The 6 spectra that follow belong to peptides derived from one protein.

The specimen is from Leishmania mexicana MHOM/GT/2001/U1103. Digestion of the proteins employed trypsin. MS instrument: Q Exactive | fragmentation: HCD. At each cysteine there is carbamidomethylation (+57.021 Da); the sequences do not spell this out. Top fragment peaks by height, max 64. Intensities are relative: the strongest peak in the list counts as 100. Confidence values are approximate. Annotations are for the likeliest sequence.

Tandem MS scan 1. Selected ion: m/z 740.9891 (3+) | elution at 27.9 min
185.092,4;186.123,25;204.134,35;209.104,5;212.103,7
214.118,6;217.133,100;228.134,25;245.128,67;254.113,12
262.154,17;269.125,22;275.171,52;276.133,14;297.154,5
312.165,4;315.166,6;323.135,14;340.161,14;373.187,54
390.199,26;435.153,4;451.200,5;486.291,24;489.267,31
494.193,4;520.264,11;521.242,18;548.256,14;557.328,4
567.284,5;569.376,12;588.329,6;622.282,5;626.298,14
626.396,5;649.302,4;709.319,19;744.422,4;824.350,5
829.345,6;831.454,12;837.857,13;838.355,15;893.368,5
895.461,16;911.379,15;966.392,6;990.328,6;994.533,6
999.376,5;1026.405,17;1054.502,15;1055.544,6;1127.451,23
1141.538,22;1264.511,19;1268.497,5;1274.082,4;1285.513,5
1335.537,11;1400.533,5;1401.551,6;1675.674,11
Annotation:
186.12: y2-18
204.13: y2
254.11: b3-18
269.13: int. PNG
275.17: y3
340.16: int. QPN
373.19: int. PFQ
390.20: y4
435.15: int. DSTM
521.24: y5
548.26: int. PNGAAH
622.28: y6
626.30: b6-18
709.32: y7
824.35: y8
829.35: y17-17^2
837.86: y17^2
838.36: y17^2 13C
893.37: y9-18
911.38: y9
1026.41: y10
1127.45: y11
1264.51: y12
1335.54: y13
Proposed sequence: SSPFQPNGAAHTDSDSTMDAGK (prob. 99%)

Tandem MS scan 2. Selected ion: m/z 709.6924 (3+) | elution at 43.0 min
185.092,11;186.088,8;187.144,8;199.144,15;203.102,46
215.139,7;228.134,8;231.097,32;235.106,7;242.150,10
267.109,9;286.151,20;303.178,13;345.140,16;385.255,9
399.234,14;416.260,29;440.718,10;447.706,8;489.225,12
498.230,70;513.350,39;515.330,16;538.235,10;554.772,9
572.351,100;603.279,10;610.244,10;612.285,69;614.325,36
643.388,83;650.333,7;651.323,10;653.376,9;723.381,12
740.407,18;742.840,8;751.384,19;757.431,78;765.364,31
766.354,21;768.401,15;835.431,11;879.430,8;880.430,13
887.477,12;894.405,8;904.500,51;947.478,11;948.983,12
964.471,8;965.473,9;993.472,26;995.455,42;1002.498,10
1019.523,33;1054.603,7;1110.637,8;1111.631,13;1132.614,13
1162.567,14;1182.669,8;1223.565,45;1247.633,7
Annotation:
186.09: int. NA
203.10: a2
228.13: int. NI
231.10: b2
242.15: int. LQ
267.11: int. HE
286.15: y2-17
303.18: y2
345.14: b3
399.23: y3-17
416.26: y3
440.72: b7^2
489.23: b8-18^2
498.23: b8^2
515.33: y4
538.24: int. RHED
554.77: b9^2
572.35: y5
603.28: b10-18^2
612.29: b10^2
614.33: b5
643.39: y6
740.41: y7-17
742.84: b12^2
751.38: b6
757.43: y7
835.43: y14^2
880.43: b7
887.48: y8-17
904.50: y8
948.98: y16^2
995.46: b8
1002.50: y9-17
1019.52: y9
1132.61: y10
1223.57: b10
1247.63: y11
Proposed sequence: TENIRHEDLDFNAGVLQR (prob. 99%)

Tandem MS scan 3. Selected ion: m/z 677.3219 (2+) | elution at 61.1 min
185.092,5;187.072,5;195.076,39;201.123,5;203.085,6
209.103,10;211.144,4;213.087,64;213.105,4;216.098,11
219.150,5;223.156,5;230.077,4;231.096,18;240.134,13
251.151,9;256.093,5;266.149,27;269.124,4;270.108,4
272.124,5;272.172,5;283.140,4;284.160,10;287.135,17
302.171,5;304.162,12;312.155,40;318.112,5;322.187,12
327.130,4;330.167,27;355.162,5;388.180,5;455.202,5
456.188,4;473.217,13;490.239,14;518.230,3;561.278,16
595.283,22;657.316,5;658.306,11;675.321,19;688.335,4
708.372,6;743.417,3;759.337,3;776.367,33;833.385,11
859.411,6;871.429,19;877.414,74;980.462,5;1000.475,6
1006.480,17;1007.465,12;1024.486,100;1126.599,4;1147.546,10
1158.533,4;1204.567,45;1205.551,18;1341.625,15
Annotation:
201.12: int. TV
213.09: b2-18
216.10: int. TN
231.10: b2
287.14: y2-17
302.17: a3
304.16: y2
312.16: b3-18
330.17: b3
388.18: int. TTNA
473.22: y3-17
490.24: y3
561.28: y4
657.32: y5-18
675.32: y5
759.34: y6-17
776.37: y6
859.41: y7-18
877.41: y7
1006.48: y8-18
1007.47: y8-17
1024.49: y8
Proposed sequence: [Acetyl]-STVFTTNAWER (prob. 90%)

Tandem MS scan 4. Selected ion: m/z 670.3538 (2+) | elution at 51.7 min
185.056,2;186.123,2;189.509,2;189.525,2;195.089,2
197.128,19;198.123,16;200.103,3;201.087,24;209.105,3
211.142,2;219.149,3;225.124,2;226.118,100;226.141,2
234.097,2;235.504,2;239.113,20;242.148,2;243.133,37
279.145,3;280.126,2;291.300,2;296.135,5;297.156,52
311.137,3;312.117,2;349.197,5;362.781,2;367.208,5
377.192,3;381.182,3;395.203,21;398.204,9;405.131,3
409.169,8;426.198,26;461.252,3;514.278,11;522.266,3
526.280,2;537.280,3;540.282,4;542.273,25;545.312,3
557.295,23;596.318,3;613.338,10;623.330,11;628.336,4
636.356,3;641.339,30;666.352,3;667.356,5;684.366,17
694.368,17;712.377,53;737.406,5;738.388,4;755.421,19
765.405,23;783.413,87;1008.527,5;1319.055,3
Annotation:
198.12: int. PQ-28
200.10: int. QA
201.09: int. AE
226.12: int. PQ
239.11: b2
242.15: int. VAA
243.13: y2-18
296.14: b3
297.16: int. APQ
367.21: a4
377.19: b4-18
395.20: b4
426.20: int. PQAE
514.28: a5
540.28: b11^2
542.27: b5
557.30: y5
623.33: b6-18
641.34: b6
694.37: b7-18
712.38: b7
755.42: a8
765.41: b8-18
783.41: b8
1008.53: b10
Proposed sequence: HTGVFVAAPQAEL (prob. 99%)

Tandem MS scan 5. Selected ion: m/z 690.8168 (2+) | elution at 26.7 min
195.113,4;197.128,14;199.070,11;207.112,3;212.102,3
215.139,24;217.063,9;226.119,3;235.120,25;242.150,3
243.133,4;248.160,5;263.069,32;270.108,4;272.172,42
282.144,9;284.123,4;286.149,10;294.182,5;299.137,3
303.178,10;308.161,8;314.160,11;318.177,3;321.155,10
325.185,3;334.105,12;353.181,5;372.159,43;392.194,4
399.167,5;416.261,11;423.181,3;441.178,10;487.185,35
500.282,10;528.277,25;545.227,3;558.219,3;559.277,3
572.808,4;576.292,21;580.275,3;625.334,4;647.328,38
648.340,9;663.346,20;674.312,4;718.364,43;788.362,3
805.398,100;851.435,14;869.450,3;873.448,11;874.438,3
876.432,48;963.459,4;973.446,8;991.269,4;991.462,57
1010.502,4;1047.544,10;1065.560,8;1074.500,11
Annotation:
215.14: a2
242.15: int. IQ
243.13: b2
263.07: int. M[Oxidation]D
286.15: y2-17
303.18: y2
334.11: int. M[Oxidation]DA
372.16: b3-18
416.26: y3
487.19: b4-18
558.22: b5-18
576.29: y4
647.33: y5
718.36: y6
805.40: y7
876.43: y8
973.45: y9-18
991.46: y9
1074.50: y10-64
Proposed sequence: ELM[Oxidation]DASAACIQR (prob. 99%)

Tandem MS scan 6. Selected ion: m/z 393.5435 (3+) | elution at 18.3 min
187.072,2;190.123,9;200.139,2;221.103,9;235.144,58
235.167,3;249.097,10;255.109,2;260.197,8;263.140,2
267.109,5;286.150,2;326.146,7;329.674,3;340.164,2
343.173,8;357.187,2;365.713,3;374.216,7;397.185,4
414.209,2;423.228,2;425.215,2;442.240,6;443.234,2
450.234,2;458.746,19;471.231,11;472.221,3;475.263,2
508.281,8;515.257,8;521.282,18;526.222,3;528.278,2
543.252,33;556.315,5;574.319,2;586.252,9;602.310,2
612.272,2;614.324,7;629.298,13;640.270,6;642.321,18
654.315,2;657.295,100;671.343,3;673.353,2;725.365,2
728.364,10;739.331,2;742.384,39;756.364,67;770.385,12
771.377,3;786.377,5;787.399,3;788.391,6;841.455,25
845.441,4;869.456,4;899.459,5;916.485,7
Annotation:
235.14: a2
260.20: y2
263.14: b2
365.71: y6^2
423.23: y7^2
450.23: y8-17^2
458.75: y8^2
508.28: y9^2
574.32: y5
845.44: y7
899.46: y8-17
916.49: y8
Proposed sequence: YVADRAENIK (prob. 99%)

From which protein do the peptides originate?
Uncharacterized protein (LMXM_19_0520, E9AS04).

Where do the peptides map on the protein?
STVFTTNAWER (2-12), SSPFQPNGAAHTDSDSTMDAGK (13-34), YVADRAENIK (226-235), TENIRHEDLDFNAGVLQR (377-394), ELMDASAACIQR (470-481), HTGVFVAAPQAEL (557-569).

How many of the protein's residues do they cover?
Residue count: 86 covered of 569 total (15%).